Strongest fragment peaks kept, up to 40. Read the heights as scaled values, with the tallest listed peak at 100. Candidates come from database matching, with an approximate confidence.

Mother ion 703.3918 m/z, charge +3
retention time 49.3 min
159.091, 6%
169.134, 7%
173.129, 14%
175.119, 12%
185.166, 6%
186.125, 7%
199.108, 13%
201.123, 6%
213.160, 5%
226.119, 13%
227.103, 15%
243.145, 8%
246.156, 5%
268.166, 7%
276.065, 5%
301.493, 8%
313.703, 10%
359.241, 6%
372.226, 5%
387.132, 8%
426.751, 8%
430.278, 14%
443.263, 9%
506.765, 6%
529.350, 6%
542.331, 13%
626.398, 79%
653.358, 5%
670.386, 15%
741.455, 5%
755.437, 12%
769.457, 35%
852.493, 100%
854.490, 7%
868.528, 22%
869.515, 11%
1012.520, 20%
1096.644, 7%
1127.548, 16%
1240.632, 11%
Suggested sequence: SIGK[Carbamidomethyl]VGAVVLDC[Carbamidomethyl]PEPVALAR, probability 50%; alternatively [Carbamidomethyl]-SIGKVGAVVLDC[Carbamidomethyl]PEPVALAR, probability 20%; alternatively none of these, probability 30%
Fragment ions (top candidate):
ion	m/z
a2	173.129
y1	175.119
int(VL-CO)	185.166
int(PE-CO)	199.108
b2	201.123
int(VL)	213.160
int(PE)	227.103
int(GK[Carbamidomethyl])	243.145
y2	246.156
int(PVA)	268.166
int(DC[Carbamidomethyl])	276.065
y6(2+)	313.703
y3	359.241
int(C[Carbamidomethyl]PE)	387.132
y8(2+)	426.751
y4	430.278
b4	443.263
y9(2+)	506.765
y5	529.350
b5	542.331
y6	626.398
b7-NH3	653.358
b7	670.386
y7	755.437
b8	769.457
y8	852.493
b9	868.528
y9	1012.520
b11	1096.644
y10	1127.548
y11	1240.632

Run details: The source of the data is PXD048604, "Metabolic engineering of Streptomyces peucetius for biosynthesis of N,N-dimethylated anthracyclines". The sample is from Streptomyces peucetius subsp. caesius. The industrial Streptomyces peucetius strain G001 was engineered with aclarubicin and rhodomycin pathway genes and a dnrS deletion to produce N,N-dimethylated anthracyclines. Label-free quantitative proteomics of the engineered strain MAG304, grown in E1 medium and harvested after 2, 3 or 4 days, was used to check whether the P450 DoxA is abundant enough. Protein digestion was performed with trypsin. Instrument: Q Exactive HF (fragmentation by HCD).